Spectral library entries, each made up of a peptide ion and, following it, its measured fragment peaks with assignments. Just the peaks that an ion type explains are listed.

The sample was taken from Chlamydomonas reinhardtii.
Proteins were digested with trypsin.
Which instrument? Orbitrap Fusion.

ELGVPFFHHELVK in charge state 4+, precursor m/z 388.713
110.071 <21%> "imm. H"; 120.081 <28%> "imm. F"; 129.102 <100%> "y1-H2O"; 130.086 <26%> "y1-NH3"; 147.113 <31%> "y1";
215.139 <24%> "a2"; 225.123 <20%> "b2-H2O"; 246.181 <11%> "y2"; 300.155 <5%> "b3"; 313.187 <9%> "y5++";
359.265 <9%> "y3"; 362.182 <7%> "HEL-H2O internal"; 380.193 <10%> "HEL internal"; 381.716 <19%> "y6++"; 385.209 <65%> "y9+++";
386.157 <6%> "HHE-H2O internal"; 392.198 <8%> "PFF internal"; 404.168 <7%> "HHE internal"; 422.193 <5%> "FHH internal"; 432.202 <10%> "FFH internal";
455.250 <24%> "y7++"; 479.262 <9%> "HELV internal"; 488.307 <12%> "y4"; 528.784 <36%> "y8++"; 529.256 <8%> "PFFH internal";
551.236 <6%> "FHHE internal"; 577.311 <50%> "y9++"; 625.366 <25%> "y5"; 666.316 <6%> "PFFHH internal"; 762.424 <19%> "y6";
795.359 <8%> "PFFHHE internal"; 909.497 <12%> "y7"
Conf.: 0.99

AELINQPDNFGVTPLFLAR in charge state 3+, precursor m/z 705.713
120.081 <16%> "imm. F"; 175.119 <11%> "y1"; 201.087 <27%> "b2"; 314.171 <21%> "b3"; 358.726 <44%> "y6++";
409.250 <14%> "y7++"; 506.309 <14%> "y4"; 619.392 <26%> "y5"; 669.356 <17%> "b6"; 716.444 <100%> "y6";
723.890 <18%> "y13++"; 817.494 <49%> "y7"; 916.559 <17%> "y8"; 973.582 <28%> "y9"
Conf.: 0.99

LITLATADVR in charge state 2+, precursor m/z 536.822
86.097 <100%> "imm. L/I"; 175.119 <7%> "y1"; 187.143 <28%> "IT-CO internal"; 199.180 <82%> "a2"; 215.138 <16%> "IT internal";
227.175 <31%> "b2"; 274.187 <73%> "y2"; 310.211 <17%> "b3-H2O"; 328.221 <8%> "b3"; 561.296 <22%> "y5";
632.334 <43%> "y6"; 745.413 <18%> "y7"; 846.465 <82%> "y8"
Conf.: 0.99

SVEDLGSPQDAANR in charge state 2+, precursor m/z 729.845
159.113 <58%> "a2"; 175.119 <4%> "y1"; 187.108 <25%> "b2"; 227.066 <4%> "ED-H2O internal"; 245.076 <6%> "ED internal";
289.161 <8%> "y2"; 298.139 <5%> "b3-H2O"; 316.150 <7%> "b3"; 340.150 <3%> "EDL-H2O internal"; 344.144 <3%> "VED internal";
358.160 <5%> "EDL internal"; 360.199 <5%> "y3"; 373.172 <3%> "DLGS internal"; 386.190 <7%> "y7++"; 413.166 <6%> "b4-H2O";
431.177 <27%> "b4"; 431.235 <15%> "y4"; 516.266 <7%> "a5"; 526.250 <7%> "b5-H2O"; 544.261 <11%> "b5";
546.263 <10%> "y5"; 601.282 <4%> "b6"; 636.796 <5%> "y12++"; 670.303 <6%> "b7-H2O"; 674.321 <5%> "y6";
688.316 <4%> "b7"; 720.840 <6%> "precursor-H2O++"; 754.346 <4%> "y7-NH3"; 771.374 <97%> "y7"; 858.407 <24%> "y8";
897.416 <4%> "y9-H2O"; 915.427 <100%> "y9"; 1028.510 <12%> "y10"; 1143.539 <19%> "y11"; 1272.584 <9%> "y12"
Conf.: 0.99

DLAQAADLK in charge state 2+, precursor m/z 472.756
129.102 <9%> "y1-H2O"; 130.086 <2%> "y1-NH3"; 147.113 <7%> "y1"; 200.103 <8%> "AQ internal"; 201.123 <100%> "a2";
229.118 <29%> "b2"; 242.186 <2%> "y2-H2O"; 258.108 <6%> "AAD internal"; 260.196 <20%> "y2"; 271.140 <4%> "AQA internal";
300.155 <5%> "b3"; 375.223 <4%> "y3"; 386.165 <2%> "QAAD internal"; 446.260 <6%> "y4"; 499.250 <3%> "b5";
517.297 <24%> "y5"; 627.346 <4%> "y6-H2O"; 628.330 <6%> "y6-NH3"; 645.356 <12%> "y6"; 716.393 <45%> "y7"
Conf.: 0.99

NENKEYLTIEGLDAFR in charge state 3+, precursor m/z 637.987
136.075 <9%> "imm. Y"; 175.119 <11%> "y1"; 216.097 <9%> "a2"; 244.092 <8%> "b2"; 322.187 <13%> "y2";
393.224 <52%> "y3"; 487.732 <22%> "b8-H2O++"; 496.738 <7%> "b8++"; 508.251 <34%> "y4"; 615.274 <9%> "b5";
621.334 <20%> "y5"; 631.980 <7%> "precursor-H2O+++"; 678.356 <93%> "y6"; 778.337 <13%> "b6"; 789.387 <13%> "y7-H2O";
807.399 <100%> "y7"; 891.422 <25%> "b7"; 920.485 <15%> "y8"; 974.459 <32%> "b8-H2O"; 992.467 <19%> "b8";
1021.531 <13%> "y9"
Conf.: 0.99